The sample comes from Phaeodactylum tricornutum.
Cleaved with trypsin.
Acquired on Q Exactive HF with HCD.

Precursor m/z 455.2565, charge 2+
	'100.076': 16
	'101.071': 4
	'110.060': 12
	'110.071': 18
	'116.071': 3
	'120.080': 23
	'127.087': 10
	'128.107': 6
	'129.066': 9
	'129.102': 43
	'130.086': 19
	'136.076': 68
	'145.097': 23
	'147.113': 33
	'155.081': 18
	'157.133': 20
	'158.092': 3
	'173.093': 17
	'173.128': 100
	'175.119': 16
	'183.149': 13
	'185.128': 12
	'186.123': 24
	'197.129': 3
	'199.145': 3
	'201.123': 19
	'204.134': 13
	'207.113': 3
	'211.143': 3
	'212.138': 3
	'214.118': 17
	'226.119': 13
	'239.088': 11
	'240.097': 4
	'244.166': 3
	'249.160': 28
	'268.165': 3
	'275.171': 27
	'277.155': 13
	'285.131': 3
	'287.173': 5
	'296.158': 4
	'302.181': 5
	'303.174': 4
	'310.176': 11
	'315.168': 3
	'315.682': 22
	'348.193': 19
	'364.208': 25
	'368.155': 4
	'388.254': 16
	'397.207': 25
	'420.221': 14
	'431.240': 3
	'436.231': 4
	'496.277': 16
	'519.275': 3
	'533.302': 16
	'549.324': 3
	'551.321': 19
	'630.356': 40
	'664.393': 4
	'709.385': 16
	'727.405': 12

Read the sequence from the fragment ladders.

The 2+ precursor ion, m/z 455.2565, has neutral mass 908.498 Da.

Take water plus a proton (19.018) as the start and read the y series from the C-terminus:
y1 147.113: +128.095 = K
y2 310.176: +163.063 = Y
y3 397.207: +87.031 = S
y4 496.277: +99.070 = V
y6 709.385: +213.108 = a gap that may be G + R, or N + V (this step gives no order)
Mass difference, last y ion to MH+: 200.12 = a gap that may be L/I + S, or T + V (this step gives no order)

Reading the b ions from the N-terminus, with a proton (1.007) as the start:
b2 201.123: +200.116 = a gap that may be L/I + S, or T + V (this step gives no order)
b3 315.168: +114.045 = N

Given the precursor mass, the b ion at 315.168 and the y ion at 496.277 break bonds that are 99.07 apart: V

So far the sequence reads (200.116 Da)NVVSYK, with masses in place of the unread parts.

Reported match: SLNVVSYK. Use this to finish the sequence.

SL accounts for the 200.116 gap (calc. 200.116).
Total: 908.497 Da calculated, 908.498 Da from the precursor.

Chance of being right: 0.99
Peaks accounted for: 173.128 (a(2)), 136.076 (Y immonium), 129.102 (y(1)-H2O), 147.113 (y(1)), 397.207 (y(3)), 130.086 (y(1)-NH3), 201.123 (b(2)), 496.277 (y(4)), 709.385 (y(6)), 310.176 (y(2)), 287.173 (a(3)), 315.168 (b(3))